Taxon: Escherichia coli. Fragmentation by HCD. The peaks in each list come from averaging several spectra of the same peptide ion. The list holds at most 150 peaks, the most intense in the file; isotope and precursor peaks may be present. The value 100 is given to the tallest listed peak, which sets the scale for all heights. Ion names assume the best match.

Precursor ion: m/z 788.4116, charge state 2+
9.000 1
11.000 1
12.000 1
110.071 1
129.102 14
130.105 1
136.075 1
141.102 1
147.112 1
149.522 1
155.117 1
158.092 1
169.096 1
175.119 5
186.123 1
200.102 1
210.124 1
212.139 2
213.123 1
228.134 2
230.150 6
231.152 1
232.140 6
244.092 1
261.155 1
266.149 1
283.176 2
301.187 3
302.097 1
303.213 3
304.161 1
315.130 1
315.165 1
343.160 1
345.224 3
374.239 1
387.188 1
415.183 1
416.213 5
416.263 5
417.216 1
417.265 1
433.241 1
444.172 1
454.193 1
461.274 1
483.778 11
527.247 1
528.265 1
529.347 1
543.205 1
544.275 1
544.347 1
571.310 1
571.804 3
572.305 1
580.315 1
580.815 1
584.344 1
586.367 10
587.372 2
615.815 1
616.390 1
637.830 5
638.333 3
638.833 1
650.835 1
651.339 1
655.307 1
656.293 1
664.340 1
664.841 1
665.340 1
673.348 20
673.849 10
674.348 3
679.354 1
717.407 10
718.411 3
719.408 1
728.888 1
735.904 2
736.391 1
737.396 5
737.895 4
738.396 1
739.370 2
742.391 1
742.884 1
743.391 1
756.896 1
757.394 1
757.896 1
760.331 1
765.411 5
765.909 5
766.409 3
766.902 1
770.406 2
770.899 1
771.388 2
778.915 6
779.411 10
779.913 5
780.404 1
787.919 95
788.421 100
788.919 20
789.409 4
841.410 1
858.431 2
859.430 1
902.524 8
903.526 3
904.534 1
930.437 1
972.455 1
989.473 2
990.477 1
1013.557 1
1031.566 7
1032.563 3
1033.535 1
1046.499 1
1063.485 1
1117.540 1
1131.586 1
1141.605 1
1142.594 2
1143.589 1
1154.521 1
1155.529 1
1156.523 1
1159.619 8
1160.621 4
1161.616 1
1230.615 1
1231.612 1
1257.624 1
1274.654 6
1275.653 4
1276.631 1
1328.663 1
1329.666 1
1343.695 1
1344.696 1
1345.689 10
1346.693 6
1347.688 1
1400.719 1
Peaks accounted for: 175.119: y1; 232.140: y2; 345.224: y3; 416.263: y4; 529.347: y5; 586.367: y6; 717.407: y7; 230.150: b2; 301.187: b3; 416.213: b4; 544.275: b5; 158.092: y1-NH3; 571.804: y10-H2O²⁺; 1257.624: y11-H2O; 1328.663: y12-H2O; 728.888: y13-H2O²⁺; 212.139: b2-H2O; 213.123: b2-NH3; 283.176: b3-H2O; 527.247: b5-NH3; 655.307: b6-H2O; 656.293: b6-NH3; 841.410: b7-H2O; 779.411: p-H2O²⁺; 788.421: p²⁺; 315.130: internal ADQ; 315.165: internal KAD; 444.172: internal ADQE; 231.152: b2+i; 417.216: b4+i; 417.265: y4+i; 572.305: y10-H2O²⁺+i; 587.372: y6+i; 718.411: y7+i; 719.408: y7+2i; 779.913: p-H2O²⁺+i; 780.404: p-H2O²⁺+2i; 788.919: p²⁺+i; 789.409: p²⁺+2i; 1329.666: y12-H2O+i
Peptide candidates:
1) TKADQEK(cm)MGLALGR (0.99)
Mods: carboxymethylation on K7 | Elemental formula: C65H114N20O23S | Backbone bonds with an ion: 11 of 13 | Order not fixed by the main ion series: T1-K2, E6-K7